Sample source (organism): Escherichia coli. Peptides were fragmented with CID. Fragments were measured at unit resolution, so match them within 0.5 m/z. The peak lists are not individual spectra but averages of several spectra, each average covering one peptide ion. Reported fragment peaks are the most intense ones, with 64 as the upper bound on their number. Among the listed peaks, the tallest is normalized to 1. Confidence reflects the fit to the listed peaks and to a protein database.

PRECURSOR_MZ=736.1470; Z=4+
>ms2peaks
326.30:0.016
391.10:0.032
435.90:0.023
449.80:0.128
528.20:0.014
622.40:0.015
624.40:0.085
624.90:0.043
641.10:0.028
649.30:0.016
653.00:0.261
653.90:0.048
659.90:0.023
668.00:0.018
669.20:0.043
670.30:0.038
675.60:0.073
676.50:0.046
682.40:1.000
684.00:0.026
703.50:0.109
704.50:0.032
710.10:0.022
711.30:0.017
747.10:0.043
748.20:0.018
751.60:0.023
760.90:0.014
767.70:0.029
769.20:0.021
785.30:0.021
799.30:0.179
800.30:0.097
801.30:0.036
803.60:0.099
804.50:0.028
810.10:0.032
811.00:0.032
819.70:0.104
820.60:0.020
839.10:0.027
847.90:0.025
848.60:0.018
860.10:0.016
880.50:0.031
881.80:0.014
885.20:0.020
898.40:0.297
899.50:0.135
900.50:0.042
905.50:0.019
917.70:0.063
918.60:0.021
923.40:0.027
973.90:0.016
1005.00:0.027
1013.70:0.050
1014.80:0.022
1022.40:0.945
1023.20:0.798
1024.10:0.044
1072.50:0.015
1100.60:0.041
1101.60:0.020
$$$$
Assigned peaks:
  449.80 b8++
  624.40 b5-NH3 or y10++
  653.00 y11++
  682.40 y18+++
  703.50 y12++
  747.10 y13++
  799.30 b7
  800.30 b7 isotope
  803.60 y14++
  819.70 b15++
  880.50 b8-H2O
  898.40 b8
  899.50 b8 isotope
  1022.40 y18++
  1100.60 y20++
Best match: RIEELTGVPIDIISTGPDRTETM(ox)ILR
Assignment confidence: 99%
Modified residues: oxidation on M23; Molecular formula: C126H217N35O43S; Cleavages seen: 7 of 25; Taxon: Escherichia coli; Order not shown by the fragments: R1-T6, P9-I12, G16-R26